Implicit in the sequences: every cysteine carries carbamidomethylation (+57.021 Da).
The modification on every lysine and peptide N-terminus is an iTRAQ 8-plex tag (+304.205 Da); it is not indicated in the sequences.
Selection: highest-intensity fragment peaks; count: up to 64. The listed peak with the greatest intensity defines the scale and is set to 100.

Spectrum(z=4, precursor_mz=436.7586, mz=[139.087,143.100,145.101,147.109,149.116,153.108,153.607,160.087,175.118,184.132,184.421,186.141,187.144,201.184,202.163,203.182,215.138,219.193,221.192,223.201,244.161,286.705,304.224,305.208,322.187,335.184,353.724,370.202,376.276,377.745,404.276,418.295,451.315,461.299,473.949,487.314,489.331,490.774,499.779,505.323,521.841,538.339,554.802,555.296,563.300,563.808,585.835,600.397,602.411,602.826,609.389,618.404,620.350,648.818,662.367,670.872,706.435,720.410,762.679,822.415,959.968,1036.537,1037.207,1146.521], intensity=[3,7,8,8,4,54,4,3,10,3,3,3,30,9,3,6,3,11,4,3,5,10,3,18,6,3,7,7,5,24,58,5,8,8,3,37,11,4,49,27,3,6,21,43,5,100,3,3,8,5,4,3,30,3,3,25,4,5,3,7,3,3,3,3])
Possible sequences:
1. VTLQEDKFR | 0.99
Mods: only the fixed ones | Formula: C64[13C]14H130N20[15N]2O22 | Explained intensity: 64% | Protein match: Uncharacterized protein (PTTT1_LOCUS765, A0A8J9WZ54) | Location: 89-97 | Organism: Phaeodactylum tricornutum | Measured neutral mass: 1743.005 Da
Ions assigned:
175.118  y1
187.144  int. TL-CO
215.138  int. TL
305.208  whole tag
322.187  y2
377.745  y3^2
404.276  b1
487.314  b2-H2O
490.774  y5-H2O^2
499.779  y5^2
505.323  b2
554.802  y6-H2O^2
555.296  y6-NH3^2
563.808  y6^2
600.397  b3-H2O
618.404  b3
620.350  y7^2
670.872  y8^2

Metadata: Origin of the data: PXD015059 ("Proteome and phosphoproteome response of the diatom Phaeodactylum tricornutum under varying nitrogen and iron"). The sample derives from Phaeodactylum tricornutum. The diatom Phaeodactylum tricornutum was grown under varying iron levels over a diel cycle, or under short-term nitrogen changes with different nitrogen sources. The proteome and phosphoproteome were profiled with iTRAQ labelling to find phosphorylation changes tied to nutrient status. The sample: material: cells. The peptides come from proteins digested with trypsin. Instrument of acquisition: LTQ Orbitrap Velos.